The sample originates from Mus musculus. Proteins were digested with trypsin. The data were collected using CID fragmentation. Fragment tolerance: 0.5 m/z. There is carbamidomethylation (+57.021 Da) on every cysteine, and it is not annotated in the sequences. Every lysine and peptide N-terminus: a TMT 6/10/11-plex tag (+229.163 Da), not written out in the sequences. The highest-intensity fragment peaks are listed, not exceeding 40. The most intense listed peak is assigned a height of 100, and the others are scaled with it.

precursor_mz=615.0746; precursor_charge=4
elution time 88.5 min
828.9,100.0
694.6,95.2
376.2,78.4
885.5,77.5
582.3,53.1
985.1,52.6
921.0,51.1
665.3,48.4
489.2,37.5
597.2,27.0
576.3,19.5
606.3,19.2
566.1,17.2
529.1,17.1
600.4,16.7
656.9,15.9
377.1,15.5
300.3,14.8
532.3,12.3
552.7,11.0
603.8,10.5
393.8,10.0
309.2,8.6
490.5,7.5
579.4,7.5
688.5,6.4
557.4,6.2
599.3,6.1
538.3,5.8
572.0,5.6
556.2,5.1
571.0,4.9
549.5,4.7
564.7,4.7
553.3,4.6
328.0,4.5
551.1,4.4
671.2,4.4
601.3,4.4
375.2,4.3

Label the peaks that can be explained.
{"y(1) +K": 376.2, "y(2) +L": 489.2, "y(3)++ +Q": 309.2, "y(4) +A": 688.5, "b(5)++": 393.8, "b(10)++": 665.3, "b(13)++ +PDD": 828.9, "b(14)++ +L": 885.5, "b(15)++ +A": 921.0, "b(16)++ +Q": 985.1, "b(8)-H3PO4++": 532.3, "y(9)++ or y(3)-NH3": 600.4, "y(1) isotope": 377.1}

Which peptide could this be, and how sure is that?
{"REEAAPPT(ph)PAPDDLAQLK": 0.99}

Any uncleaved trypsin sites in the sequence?
1, located after R1.